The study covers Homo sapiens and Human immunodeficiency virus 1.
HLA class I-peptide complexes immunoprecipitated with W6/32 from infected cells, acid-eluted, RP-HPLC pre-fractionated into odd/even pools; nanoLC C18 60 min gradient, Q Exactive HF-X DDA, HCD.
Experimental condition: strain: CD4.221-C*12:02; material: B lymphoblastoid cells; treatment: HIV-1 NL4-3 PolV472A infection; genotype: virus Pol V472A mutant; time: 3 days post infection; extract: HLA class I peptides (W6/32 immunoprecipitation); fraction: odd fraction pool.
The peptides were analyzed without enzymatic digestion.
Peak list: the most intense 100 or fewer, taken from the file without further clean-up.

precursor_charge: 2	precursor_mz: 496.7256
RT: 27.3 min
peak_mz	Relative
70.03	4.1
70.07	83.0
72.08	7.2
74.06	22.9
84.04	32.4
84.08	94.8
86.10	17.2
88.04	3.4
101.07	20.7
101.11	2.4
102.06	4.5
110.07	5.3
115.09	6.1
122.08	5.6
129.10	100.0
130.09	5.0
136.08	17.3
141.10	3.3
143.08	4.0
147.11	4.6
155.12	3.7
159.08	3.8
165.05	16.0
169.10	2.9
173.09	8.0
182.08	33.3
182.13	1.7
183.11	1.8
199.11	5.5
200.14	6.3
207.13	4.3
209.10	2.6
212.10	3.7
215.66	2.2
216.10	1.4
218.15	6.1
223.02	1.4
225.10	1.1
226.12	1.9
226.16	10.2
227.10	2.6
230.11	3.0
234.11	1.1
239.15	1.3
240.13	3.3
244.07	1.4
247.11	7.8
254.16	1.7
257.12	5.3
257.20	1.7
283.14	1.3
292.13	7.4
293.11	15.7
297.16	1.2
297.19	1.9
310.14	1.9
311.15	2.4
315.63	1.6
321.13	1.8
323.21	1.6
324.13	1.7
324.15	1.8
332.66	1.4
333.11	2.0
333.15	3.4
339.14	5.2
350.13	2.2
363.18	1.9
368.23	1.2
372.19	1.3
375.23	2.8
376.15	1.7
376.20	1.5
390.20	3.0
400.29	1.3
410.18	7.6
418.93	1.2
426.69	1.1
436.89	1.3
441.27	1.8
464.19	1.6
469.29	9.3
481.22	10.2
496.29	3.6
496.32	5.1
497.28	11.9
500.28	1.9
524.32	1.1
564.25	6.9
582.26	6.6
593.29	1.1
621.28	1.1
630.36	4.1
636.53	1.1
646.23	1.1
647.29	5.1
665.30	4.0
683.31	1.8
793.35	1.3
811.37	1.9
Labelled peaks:
74.06 T immonium
84.04 Q-NH3 immonium
101.07 Q immonium
110.07 H immonium
136.08 Y immonium
182.08 y_1
292.13 y_2-H2O
293.11 y_2-NH3
310.14 y_2
311.15 a_3
321.13 b_3-H2O
333.15 b_7-H2O++
339.14 b_3
410.18 b_4
464.19 b_5-NH3
481.22 b_5
564.25 b_6-H2O
582.26 b_6
665.30 b_7-H2O
683.31 b_7
793.35 b_8-H2O
811.37 b_8
Leading candidate: NSHAATTQY
Estimated probability: 0.99
Modified residues: none; Calculated monoisotopic mass: 991.4359 Da; Error: +0.7 ppm; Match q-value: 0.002; From protein: Bone morphogenetic protein receptor type-2 (BMPR2, Q13873); Taxon: Homo sapiens; Measured neutral mass: 991.437 Da; Residues the ladder does not order: N1-H3